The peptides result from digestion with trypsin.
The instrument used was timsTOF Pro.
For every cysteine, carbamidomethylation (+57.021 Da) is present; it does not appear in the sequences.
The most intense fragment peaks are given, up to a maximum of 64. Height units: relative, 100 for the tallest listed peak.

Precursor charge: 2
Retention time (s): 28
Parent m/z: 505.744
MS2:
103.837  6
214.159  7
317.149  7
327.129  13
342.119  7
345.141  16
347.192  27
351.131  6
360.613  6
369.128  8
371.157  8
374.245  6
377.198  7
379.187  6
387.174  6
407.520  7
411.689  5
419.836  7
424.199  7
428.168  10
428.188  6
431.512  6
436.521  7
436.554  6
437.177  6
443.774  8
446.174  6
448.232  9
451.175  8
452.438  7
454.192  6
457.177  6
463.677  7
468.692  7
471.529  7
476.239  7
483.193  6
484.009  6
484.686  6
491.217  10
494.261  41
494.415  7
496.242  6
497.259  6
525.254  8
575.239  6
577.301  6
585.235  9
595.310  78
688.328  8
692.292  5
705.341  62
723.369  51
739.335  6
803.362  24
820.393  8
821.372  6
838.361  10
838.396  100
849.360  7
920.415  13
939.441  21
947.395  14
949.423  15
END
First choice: ATDQTFAEK
Match confidence: firm, 99%
Molecular formula: C43H67N11O17
Matched intensity: 43%
Bonds covered: 6 of 8
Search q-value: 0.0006
Measured neutral mass: 1009.473 Da
Order taken from the database: A7-K9
Interpreted peaks: 347.192 [y3], 494.261 [y4], 595.310 [y5], 723.369 [y6], 838.396 [y7], 939.441 [y8], 577.301 [y5-H2O], 821.372 [y7-NH3], 327.129 [internal-TDQ-H2O], 345.141 [internal-TDQ]